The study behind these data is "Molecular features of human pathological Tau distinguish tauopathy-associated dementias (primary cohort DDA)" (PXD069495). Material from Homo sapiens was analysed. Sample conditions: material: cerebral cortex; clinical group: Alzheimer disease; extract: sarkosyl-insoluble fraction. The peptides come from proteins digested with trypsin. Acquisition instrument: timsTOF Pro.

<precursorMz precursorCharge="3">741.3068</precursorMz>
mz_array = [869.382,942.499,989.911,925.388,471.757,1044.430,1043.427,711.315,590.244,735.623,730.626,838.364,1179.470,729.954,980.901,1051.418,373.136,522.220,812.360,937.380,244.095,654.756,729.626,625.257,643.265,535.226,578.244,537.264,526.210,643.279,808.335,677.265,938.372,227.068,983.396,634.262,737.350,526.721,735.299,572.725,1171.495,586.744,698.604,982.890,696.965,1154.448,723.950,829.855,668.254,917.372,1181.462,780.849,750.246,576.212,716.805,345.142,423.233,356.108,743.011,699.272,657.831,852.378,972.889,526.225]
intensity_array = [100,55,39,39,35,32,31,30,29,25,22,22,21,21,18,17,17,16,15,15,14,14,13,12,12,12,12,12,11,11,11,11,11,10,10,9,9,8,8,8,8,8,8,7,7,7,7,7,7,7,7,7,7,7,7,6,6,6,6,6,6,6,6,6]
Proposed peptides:
* DQEC(+71.04)DKFNQC(+71.04)GTC(+71.04)NEFK, 0.99
Calculated monoisotopic mass: 2220.8874 Da
Backbone bonds with an ion: 12 of 16
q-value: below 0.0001
Source protein: Cathepsin Z (CTSZ, Q9UBR2)
Location: 161-177
Taxon: Homo sapiens
Peak labels: y7 = 869.382, y15²⁺ = 989.911, y14²⁺ = 925.388, y8 M+1 = 1044.430, y8 = 1043.427, y5 = 711.315, b9²⁺ = 590.244, p-NH3³⁺ = 735.623, y13²⁺ = 838.364, b9 = 1179.470, y15-H2O²⁺ = 980.901, b8 = 1051.418, b3 = 373.136, y8²⁺ = 522.220, y6 = 812.360, b7 = 937.380, b2 = 244.095, y10²⁺ = 643.265, y4 = 537.264, b8²⁺ = 526.210, b10²⁺ = 677.265, b2-NH3 = 227.068, y10-H2O²⁺ = 634.262, p-H2O³⁺ = 735.299, y9 = 1171.495, y9-NH3 = 1154.448, y13-NH3²⁺ = 829.855, b10-H2O²⁺ = 668.254, y12²⁺ = 780.849, y11²⁺ = 716.805, a3 = 345.142, b3-NH3 = 356.108